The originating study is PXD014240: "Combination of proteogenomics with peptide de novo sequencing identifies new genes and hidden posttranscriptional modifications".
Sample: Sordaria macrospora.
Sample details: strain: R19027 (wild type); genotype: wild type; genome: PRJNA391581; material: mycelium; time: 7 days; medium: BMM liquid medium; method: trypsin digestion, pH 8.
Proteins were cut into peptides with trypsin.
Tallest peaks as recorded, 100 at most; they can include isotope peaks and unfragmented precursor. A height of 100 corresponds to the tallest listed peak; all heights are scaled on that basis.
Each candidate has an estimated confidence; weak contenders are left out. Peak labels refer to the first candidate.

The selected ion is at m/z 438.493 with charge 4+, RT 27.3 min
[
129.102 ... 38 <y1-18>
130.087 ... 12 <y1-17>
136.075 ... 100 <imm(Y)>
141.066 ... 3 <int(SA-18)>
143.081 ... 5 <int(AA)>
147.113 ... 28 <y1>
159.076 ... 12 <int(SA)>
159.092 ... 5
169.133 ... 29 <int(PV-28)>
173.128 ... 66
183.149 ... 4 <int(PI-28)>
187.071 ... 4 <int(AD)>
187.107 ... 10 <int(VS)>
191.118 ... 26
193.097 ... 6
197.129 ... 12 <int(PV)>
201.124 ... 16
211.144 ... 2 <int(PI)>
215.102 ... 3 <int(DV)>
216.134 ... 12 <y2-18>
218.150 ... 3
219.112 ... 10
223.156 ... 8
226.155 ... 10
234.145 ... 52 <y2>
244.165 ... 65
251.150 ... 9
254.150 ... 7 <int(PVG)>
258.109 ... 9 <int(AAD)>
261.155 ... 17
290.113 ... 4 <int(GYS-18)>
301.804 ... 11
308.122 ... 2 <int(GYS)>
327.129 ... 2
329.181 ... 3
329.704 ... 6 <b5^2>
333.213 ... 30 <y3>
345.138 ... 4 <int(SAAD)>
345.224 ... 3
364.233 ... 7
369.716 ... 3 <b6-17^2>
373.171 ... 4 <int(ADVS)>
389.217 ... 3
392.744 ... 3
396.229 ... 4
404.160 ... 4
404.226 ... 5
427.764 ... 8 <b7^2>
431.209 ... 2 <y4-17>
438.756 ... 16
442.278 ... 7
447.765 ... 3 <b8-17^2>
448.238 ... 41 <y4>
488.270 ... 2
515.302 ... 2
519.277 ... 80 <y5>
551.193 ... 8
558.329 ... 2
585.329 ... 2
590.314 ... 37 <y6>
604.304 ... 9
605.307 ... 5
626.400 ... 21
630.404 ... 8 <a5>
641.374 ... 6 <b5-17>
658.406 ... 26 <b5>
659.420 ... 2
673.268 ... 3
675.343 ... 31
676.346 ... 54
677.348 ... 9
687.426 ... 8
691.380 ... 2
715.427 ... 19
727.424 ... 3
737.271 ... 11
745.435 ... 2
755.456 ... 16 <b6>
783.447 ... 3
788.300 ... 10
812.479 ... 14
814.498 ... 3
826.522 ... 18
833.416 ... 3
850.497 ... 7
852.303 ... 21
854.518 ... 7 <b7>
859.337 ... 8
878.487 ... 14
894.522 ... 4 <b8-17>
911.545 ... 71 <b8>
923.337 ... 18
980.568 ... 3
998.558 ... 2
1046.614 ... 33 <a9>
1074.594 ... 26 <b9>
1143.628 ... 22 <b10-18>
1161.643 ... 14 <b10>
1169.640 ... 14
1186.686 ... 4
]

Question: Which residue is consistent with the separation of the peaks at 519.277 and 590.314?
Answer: Observed 71.037, residue mass 71.037, matched to alanine (A).

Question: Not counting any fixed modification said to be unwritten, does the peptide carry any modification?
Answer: No.

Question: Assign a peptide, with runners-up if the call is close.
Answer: KYRPIPVGYSAADVSK, probability 99%

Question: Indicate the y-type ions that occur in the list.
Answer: y1, y2, y3, y4, y5 and y6.

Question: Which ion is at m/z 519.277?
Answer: At m/z 519.277 the ion is y5, which denotes the last 5 residues (ADVSK), charge 1+.

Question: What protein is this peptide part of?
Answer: 1,3-beta-glucanosyltransferase (SMACR_00788, A0A8S9A0L5), residues 190 to 205.